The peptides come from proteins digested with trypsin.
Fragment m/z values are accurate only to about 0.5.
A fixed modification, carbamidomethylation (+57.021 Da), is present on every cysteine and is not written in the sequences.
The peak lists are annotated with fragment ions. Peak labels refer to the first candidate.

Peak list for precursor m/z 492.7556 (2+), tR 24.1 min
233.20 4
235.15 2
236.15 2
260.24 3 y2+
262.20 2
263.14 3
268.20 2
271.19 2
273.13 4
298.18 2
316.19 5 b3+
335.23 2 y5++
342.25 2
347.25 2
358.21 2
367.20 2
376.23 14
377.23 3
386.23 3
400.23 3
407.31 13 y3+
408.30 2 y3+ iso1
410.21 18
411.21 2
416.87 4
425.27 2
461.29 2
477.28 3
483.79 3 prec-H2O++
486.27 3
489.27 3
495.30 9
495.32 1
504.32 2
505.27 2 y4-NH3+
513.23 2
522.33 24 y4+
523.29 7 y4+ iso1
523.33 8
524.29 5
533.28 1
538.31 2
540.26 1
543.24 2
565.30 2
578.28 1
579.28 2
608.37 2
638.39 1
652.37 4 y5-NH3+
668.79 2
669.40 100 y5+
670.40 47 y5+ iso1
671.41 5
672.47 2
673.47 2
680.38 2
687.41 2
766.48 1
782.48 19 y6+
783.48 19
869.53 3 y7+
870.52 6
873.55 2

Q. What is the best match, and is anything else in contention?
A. DSLFDFIK [0.99]